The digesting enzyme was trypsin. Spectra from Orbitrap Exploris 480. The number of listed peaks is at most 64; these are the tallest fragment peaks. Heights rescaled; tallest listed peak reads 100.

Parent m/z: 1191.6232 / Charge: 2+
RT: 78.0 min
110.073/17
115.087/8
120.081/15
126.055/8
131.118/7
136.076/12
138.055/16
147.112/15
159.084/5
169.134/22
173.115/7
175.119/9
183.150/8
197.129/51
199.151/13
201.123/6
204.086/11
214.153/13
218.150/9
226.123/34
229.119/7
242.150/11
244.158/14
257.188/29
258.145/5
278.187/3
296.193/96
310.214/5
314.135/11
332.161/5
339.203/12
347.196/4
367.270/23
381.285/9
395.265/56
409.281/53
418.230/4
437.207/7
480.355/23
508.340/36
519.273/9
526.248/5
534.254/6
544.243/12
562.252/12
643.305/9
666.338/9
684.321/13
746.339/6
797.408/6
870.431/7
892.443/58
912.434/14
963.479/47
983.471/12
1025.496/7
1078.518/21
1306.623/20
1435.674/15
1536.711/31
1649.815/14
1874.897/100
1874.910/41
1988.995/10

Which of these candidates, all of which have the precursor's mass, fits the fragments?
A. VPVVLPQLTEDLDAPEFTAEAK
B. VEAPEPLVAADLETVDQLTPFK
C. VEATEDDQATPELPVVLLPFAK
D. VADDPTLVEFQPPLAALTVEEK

A; VPVVLPQLTEDLDAPEFTAEAK. Matched b and y ions per candidate: 18 for A, 4 for B, 3 for C and 1 for D.

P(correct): 0.99
Identified fragments: y1 = 147.11 | y2 = 218.15 | y3 = 347.20 | y4 = 418.23 | y5 = 519.27 | y6 = 666.34 | y8 = 892.44 | y9 = 963.48 | y10 = 1078.52 | y12 = 1306.62 | y13 = 1435.67 | y14 = 1536.71 | y15 = 1649.82 | y17 = 1874.90 | b2 = 197.13 | b3 = 296.19 | b4 = 395.27 | b5 = 508.34 | y2-NH3 = 201.12 | b3-H2O = 278.19 | a2 = 169.13 | a4 = 367.27 | a5 = 480.36 | int. QL-CO = 214.15 | int. DL = 229.12 | int. QL = 242.15 | int. VLP = 310.21 | int. LPQ = 339.20 | int. PVVL = 409.28 | int. PQLTED = 684.32 | immonium F = 120.08